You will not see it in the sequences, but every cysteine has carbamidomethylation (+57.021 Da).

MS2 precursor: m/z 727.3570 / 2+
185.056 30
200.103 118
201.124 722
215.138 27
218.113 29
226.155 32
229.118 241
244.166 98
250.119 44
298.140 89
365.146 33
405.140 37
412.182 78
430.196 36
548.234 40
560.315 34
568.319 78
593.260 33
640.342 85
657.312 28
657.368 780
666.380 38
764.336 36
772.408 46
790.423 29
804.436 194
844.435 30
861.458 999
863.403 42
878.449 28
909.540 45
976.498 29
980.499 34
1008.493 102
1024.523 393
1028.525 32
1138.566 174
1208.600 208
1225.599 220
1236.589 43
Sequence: DISNYGFPRSVQA 99%
Modified residues: none | Monoisotopic mass: 1452.6997 Da | Share of listed intensity explained: 81% | Bond coverage: 8 of 12 | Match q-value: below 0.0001 | Precursor neutral mass: 1452.699 Da | Residues the ladder does not order: D1-I2, R9-V11, Q12-A13
Explained peaks:
200.103  y2-H2O
201.124  a2
218.113  y2
229.118  b2
298.140  b3-H2O
365.146  internal SNY
412.182  b4-H2O
430.196  b4
560.315  y5
568.319  internal PRSVQ
593.260  b5
640.342  y6-NH3
657.368  y6
804.436  y7
844.435  y8-NH3
861.458  y8
1024.523  y9
1138.566  y10
1225.599  y11

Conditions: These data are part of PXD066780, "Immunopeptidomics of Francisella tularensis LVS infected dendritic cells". Enzyme field: none; sample not digested. Instrument used: Q Exactive.